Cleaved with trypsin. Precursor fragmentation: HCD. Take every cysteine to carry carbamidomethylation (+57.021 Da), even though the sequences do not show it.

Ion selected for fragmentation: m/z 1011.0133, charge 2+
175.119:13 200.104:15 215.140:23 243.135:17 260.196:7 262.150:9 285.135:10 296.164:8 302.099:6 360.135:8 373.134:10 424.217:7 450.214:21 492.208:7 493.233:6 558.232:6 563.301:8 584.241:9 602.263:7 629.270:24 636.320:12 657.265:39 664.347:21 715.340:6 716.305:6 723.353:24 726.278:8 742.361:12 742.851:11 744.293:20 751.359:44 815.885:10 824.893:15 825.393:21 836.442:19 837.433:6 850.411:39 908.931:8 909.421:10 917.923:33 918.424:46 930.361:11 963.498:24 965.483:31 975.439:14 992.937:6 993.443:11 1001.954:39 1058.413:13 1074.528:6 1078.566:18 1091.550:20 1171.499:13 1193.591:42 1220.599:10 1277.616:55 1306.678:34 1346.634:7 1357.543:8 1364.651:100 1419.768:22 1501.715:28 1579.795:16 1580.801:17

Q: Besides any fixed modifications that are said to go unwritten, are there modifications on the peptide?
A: No reportable modification.

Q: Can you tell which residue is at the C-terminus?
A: Lysine (K)

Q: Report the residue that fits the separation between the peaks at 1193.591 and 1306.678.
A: Spacing 113.087 -> leucine or isoleucine (L/I), residue mass 113.084.

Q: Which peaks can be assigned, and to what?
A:
ion	m/z
a2	215.14
b2	243.14
y2	260.20
b3-H2O	296.16
AQC internal	360.14
b4-H2O	424.22
b5	602.26
y6	636.32
b6	715.34
y7	723.35
y8	836.44
y9	965.48
y10	1078.57
y11	1193.59
y12	1306.68
y13	1419.77
y14	1579.80
y14 iso1	1580.80

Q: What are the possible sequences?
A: EIAQCLLDIELSSSSDIK - confident, 99%

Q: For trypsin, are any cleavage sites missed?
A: No missed sites.

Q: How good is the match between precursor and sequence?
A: The deviation from the calculated m/z of 1011.0090 is +4.3 ppm.

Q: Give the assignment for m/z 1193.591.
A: m/z 1193.591, ion y11, the last 11 residues (DIELSSSSDIK), charge 1+.

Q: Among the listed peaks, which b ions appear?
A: b2, b5 and b6.